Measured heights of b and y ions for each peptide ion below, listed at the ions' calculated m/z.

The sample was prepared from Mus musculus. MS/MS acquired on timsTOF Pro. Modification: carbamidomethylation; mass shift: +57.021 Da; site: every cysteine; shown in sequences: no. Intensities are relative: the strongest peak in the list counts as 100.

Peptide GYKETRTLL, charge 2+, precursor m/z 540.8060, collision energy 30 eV
349.187 18 b3
478.230 41 b4
502.335 40 y4
579.277 18 b5
603.382 32 y5
732.425 100 y6
735.378 27 b6
836.426 20 b7
860.520 54 y7
949.510 14 b8

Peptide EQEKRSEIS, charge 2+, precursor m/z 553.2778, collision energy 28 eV
348.177 61 y3
387.151 38 b3
435.209 74 y4
515.246 14 b4
591.310 52 y5
671.347 52 b5
719.405 68 y6
758.379 50 b6
848.447 100 y7
887.422 31 b7
976.506 16 y8
1000.506 16 b8

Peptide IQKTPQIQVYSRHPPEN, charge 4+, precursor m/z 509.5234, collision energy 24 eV
348.706 56 b6++
359.156 55 y3
456.209 100 y4
471.293 59 b4
549.770 32 y9++
568.345 39 b5
593.268 7 y5
613.799 46 y10++
643.859 28 b11++
670.341 74 y11++
696.404 33 b6
734.371 50 y12++
749.369 28 y6
782.897 29 y13++
790.439 79 b13++
809.488 36 b7
833.421 37 y14++
836.401 43 y7
999.464 31 y8
1098.533 24 y9

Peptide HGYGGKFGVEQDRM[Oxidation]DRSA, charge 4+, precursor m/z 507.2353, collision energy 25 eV
300.648 48 b6++
333.188 36 y3
358.151 30 b3
374.182 39 b7++
376.179 33 y6++
402.693 46 b8++
415.172 31 b4
433.693 52 y7++
448.215 20 y4
452.227 36 b9++
472.194 60 b5
516.749 47 b10++
562.243 31 y9++
580.778 60 b11++
595.250 45 y5
600.289 65 b6
611.778 74 y10++
638.291 27 b12++
640.288 100 y11++
713.823 51 y12++
777.870 32 y13++
834.892 31 y15++

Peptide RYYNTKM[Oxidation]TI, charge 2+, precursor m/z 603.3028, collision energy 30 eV
320.172 3 b2
380.185 20 y3
483.235 17 b3
508.280 19 y4
597.278 33 b4
609.328 23 y5
698.326 23 b5
723.371 16 y6
826.421 100 b6
886.434 3 y7
973.456 14 b7
1049.497 13 y8
1074.504 14 b8

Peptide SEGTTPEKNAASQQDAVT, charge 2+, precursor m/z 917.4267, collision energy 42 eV
375.151 69 b4
476.199 100 b5
533.257 45 y5
661.315 36 y6
702.294 48 b7
748.347 27 y7
819.384 84 y8
830.389 36 b8
944.432 48 b9
1015.469 42 b10
1086.506 40 b11

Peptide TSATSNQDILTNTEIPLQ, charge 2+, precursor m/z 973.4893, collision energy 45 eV
357.213 100 y3
470.297 18 y4
562.247 17 b6
690.305 3 b7
700.388 4 y6
805.332 6 b8
814.430 18 y7
915.478 7 y8
918.416 23 b9
1028.562 31 y9
1031.500 15 b10